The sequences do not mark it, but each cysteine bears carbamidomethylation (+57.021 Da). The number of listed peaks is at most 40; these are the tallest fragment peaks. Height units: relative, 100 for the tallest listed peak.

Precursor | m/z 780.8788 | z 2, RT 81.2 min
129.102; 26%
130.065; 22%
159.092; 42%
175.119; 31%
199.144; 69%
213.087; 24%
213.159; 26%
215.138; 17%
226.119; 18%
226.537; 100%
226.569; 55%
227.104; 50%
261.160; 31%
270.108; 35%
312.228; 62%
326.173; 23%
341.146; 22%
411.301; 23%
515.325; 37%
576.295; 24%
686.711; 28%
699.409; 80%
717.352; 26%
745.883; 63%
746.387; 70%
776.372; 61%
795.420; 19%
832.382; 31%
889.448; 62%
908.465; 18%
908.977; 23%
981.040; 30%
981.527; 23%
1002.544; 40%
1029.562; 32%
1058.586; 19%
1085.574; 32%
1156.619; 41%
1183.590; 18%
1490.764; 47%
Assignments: 175.119 (y1) | 213.087 (b2) | 270.108 (b3) | 341.146 (b4) | 576.295 (y4) | 776.372 (y6) | 889.448 (y7) | 1002.544 (y8) | 1085.574 (y9-CH4SO) | 1156.619 (y10-CH4SO)
Ranked matches:
* DPGAAM[+15.9949]IIAELCQR (prob. 99%)
Backbone bonds with an ion: 8 of 13; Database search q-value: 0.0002

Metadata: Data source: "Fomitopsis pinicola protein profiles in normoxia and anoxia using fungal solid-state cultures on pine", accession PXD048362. Sample origin: Fomitopsis pinicola. Proteolytic enzyme: trypsin. Spectra were acquired on Orbitrap Exploris 480.